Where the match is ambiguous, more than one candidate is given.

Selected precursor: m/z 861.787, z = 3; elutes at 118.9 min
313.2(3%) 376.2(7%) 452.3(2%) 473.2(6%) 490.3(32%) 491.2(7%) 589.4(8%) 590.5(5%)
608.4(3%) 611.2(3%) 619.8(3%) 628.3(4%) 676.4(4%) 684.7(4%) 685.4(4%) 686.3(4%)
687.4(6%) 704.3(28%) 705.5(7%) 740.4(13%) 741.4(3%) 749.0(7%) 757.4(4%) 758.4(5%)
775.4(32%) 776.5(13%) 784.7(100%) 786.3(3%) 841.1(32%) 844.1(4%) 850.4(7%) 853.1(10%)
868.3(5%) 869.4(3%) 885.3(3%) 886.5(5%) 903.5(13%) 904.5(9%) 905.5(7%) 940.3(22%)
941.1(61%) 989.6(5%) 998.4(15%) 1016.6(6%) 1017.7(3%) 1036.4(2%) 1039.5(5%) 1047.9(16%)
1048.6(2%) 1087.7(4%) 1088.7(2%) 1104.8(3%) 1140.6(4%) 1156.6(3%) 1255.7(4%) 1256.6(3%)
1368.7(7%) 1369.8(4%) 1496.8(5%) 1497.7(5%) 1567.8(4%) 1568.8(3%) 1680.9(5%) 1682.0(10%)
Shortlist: {"(tmt)-AFYEQGNTDLQALQADVNK(tmt)": "high, 99%"}
Modified residues: a TMT 6/10/11-plex tag on the N-terminus and a TMT 6/10/11-plex tag on K19; Formula: C108[13C]8H181N27[15N]2O37; Bond coverage: 15 of 18; Order not fixed by the main ion series: A1-Y3, G6-N7
Peak identities: {"376.2": "y1", "452.3": "y6++", "490.3": "y2", "491.2": "y2 iso1", "589.4": "y3", "608.4": "y9++", "611.2": "b3", "628.3": "b9++", "684.7": "b10++", "687.4": "y4-NH3", "704.3": "y4", "705.5": "y4 iso1", "740.4": "b4", "741.4": "b4 iso1", "749.0": "b11++", "757.4": "y5-H2O", "758.4": "y5-NH3", "775.4": "y5", "776.5": "y5 iso1", "784.7": "b12++", "841.1": "b13++", "850.4": "b5-H2O", "868.3": "b5", "869.4": "b5 iso1", "886.5": "y6-NH3", "903.5": "y6", "904.5": "y6 iso1", "940.3": "b15++", "998.4": "b16++", "1016.6": "y7", "1017.7": "y7 iso1", "1039.5": "b7", "1047.9": "b17++", "1087.7": "y8", "1088.7": "y8 iso1", "1140.6": "b8", "1255.7": "b9", "1256.6": "b9 iso1", "1368.7": "b10", "1369.8": "b10 iso1", "1496.8": "b11", "1497.7": "b11 iso1", "1567.8": "b12", "1568.8": "b12 iso1", "1680.9": "b13"}

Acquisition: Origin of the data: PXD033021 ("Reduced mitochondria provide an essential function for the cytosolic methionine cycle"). Sample from Paratrimastix pyriformis. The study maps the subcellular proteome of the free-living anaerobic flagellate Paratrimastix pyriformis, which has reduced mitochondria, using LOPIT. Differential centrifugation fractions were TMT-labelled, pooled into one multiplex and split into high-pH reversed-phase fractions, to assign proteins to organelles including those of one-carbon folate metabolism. Recorded for this sample: material: cells; tmt channels: differential centrifugation subcellular fractions (LOPIT). Proteins were proteolysed with trypsin. The peptide ions were fragmented by CID; the mass spectrometer was Orbitrap Fusion. The fragment scans are low resolution (about ±0.5 m/z).